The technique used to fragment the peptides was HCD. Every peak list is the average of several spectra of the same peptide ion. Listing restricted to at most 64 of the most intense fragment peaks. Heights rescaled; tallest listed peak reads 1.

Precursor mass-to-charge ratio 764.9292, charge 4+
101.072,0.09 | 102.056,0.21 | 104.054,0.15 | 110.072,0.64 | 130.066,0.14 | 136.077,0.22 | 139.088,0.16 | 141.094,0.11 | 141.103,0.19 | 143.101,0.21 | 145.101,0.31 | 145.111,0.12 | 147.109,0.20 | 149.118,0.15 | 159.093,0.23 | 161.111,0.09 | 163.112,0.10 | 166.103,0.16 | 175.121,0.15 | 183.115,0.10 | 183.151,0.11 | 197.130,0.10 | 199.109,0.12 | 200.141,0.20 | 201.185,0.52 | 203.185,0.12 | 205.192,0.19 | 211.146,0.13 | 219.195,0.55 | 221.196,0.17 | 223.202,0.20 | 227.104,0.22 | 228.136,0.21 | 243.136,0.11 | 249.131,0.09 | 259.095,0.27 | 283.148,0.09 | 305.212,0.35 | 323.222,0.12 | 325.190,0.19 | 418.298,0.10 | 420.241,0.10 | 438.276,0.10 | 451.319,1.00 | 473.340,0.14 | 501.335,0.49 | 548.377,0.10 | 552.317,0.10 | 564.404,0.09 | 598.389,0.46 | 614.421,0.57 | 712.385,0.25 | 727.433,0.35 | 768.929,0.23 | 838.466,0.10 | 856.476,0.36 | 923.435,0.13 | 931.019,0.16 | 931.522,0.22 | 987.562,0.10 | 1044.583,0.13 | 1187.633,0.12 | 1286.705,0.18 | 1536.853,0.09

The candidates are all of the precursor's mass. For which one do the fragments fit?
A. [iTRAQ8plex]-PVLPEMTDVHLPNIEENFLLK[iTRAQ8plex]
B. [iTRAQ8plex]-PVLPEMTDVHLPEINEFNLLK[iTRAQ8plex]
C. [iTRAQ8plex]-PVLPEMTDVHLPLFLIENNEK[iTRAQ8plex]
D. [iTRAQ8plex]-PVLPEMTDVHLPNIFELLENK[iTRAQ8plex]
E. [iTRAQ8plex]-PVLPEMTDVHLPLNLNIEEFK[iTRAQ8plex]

[iTRAQ8plex]-PVLPEMTDVHLPLNLNIEEFK[iTRAQ8plex], labeled E. Matched b and y ions stand at 10 for A, 9 for B, 8 for C, 9 for D and 14 for E.

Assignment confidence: very high
Fragment assignments:
| m/z | ion |
|---|---|
| 102.06 | immonium E |
| 104.05 | immonium M |
| 110.07 | immonium H |
| 183.15 | LP-CO internal |
| 199.11 | PE-CO internal |
| 200.14 | LN-CO internal |
| 211.15 | LP internal |
| 227.10 | PE internal |
| 228.14 | LN internal |
| 243.14 | IE internal |
| 259.10 | EE internal |
| 305.21 | tag ion |
| 325.19 | PLN internal |
| 438.28 | LPLN internal |
| 451.32 | y1 |
| 473.34 | a2 |
| 501.34 | b2 |
| 552.32 | PLNLN internal |
| 598.39 | y2 |
| 614.42 | b3 |
| 712.39 | b10²⁺ |
| 727.43 | y3 |
| 768.93 | b11²⁺ |
| 838.47 | y4-H2O |
| 856.48 | y4 |
| 931.02 | b14²⁺ |
| 931.52 | b14²⁺ iso1 |
| 987.56 | b15²⁺ |
| 1044.58 | b16²⁺ |
| 1187.63 | b8 |
| 1286.71 | b9 |
| 1536.85 | b11 |